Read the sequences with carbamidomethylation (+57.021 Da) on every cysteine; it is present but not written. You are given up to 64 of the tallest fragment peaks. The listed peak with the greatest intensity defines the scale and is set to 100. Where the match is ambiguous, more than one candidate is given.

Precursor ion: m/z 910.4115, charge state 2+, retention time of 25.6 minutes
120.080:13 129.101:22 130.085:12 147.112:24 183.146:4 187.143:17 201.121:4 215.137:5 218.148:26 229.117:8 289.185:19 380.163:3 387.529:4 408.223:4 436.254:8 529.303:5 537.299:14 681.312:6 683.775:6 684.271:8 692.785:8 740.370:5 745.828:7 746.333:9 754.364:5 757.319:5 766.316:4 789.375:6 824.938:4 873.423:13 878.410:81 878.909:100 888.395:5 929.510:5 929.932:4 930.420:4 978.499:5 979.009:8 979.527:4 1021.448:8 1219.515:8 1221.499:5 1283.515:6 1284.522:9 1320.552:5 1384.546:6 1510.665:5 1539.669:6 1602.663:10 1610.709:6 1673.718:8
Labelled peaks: y1 (147.112) | y2 (218.148) | y3 (289.185) | y4 (436.254) | y5 (537.299) | y11^2+ (681.312) | y12^2+ (745.828) | b2 (215.137) | b8 (1021.448) | b10 (1283.515) | b11 (1384.546) | b11^2+ (692.785) | b12^2+ (766.316) | b13 (1602.663) | b14 (1673.718) | y1-H2O (129.101) | y1-NH3 (130.085) | y2-NH3 (201.121) | b10-CH4SO (1219.515) | b11-H2O^2+ (683.775) | b11-NH3^2+ (684.271) | b12-H2O^2+ (757.319) | a2 (187.143) | prec-CH4SO^2+ (878.410) | immonium F (120.080) | y12^2+ M+1 (746.333) | prec-CH4SO^2+ M+1 (878.909) | b10 M+1 (1284.522)
Likeliest peptide: TIDENRYEM(ox)DTFAAK
Probability: 99%
Modified residues: oxidation on M9
Molecular formula: C77H118N20O29S
Precursor error: -0.5 ppm
Observed mass: 1818.808 Da
Order taken from the database: T1-I2, N5-E8, M9-D10

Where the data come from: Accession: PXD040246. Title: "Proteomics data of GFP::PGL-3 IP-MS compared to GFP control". The sample was sourced from Caenorhabditis elegans. Sample conditions: material: embryos; treatment: heat stress (26 °C); extract: GFP-Trap immunoprecipitation. Protease used: trypsin. Fragmentation was carried out by HCD, with Orbitrap Exploris 480 as the instrument.